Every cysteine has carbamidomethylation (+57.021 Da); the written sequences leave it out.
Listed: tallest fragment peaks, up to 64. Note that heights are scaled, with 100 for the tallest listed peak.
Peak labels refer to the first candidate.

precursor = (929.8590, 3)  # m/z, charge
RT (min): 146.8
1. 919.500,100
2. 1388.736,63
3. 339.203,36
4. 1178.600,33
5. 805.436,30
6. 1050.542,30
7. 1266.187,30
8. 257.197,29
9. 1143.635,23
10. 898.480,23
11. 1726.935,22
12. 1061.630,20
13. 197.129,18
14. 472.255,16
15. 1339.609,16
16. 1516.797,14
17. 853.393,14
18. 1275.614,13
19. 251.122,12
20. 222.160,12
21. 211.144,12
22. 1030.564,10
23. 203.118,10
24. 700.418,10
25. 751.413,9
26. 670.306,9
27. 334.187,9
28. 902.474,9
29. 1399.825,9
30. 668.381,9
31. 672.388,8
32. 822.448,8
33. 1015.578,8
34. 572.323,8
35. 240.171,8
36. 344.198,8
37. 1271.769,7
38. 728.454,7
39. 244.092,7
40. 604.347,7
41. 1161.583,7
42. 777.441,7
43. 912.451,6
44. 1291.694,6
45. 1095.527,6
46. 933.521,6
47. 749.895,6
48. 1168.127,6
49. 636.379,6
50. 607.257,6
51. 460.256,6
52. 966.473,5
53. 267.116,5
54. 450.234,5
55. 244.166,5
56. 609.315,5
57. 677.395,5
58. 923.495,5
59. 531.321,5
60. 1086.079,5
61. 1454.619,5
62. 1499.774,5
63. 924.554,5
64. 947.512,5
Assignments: 604.347 y5 | 751.413 y6 +F | 822.448 y7 +A | 919.500 y8 +P | 460.256 y8²⁺ | 1050.542 y9 +M | 1178.600 y10 +Q | 1291.694 y11 +I | 1388.736 y12 +P | 1516.797 y13 +Q | 1726.935 y15 +PI | 1030.564 y18²⁺ +PVH | 1168.127 y20²⁺ +FQ | 1266.187 y22²⁺ +PV | 257.197 b2 +KK | 728.454 b6 | 1061.630 b9 +PVH | 531.321 b9²⁺ | 1271.769 b11 +PI | 636.379 b11²⁺ | 1399.825 b12 +Q | 700.418 b12²⁺ | 902.474 y8-NH3 | 1161.583 y10-NH3 | 1499.774 y13-NH3 | 749.895 y13-H2O²⁺ | 923.495 y16-H2O²⁺ | 1086.079 y19-NH3²⁺ | 240.171 b2-NH3 | 197.129 int. PV | 211.144 int. PI | 334.187 int. PVH | 339.203 int. PIQ | 344.198 int. PVF | 472.255 int. PVFQ | 668.381 int. PVFQPV | 672.388 int. PVHPIQ | 677.395 int. PIQPIQ
Best candidate: KKPVFQPVHPIQPIQMPAFTTVQR, 0.99
Modifications: none; Theoretical neutral mass: 2786.5418 Da; Bond coverage: 13 of 23; Source protein: CCR4-NOT transcription complex subunit 10 (CNOT10, Q9H9A5); Species: Homo sapiens; Neutral mass: 2786.555 Da; Order taken from the database: P3-V4, F5-Q6, P7-H9, P10-I11, T20-R24

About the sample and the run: The sample was taken from Homo sapiens. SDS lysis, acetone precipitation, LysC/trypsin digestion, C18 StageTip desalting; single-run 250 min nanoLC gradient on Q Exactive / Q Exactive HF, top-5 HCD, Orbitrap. The sample: material: cell line; strain: OVCAR5. The protease used was trypsin. Fragmentation method: HCD.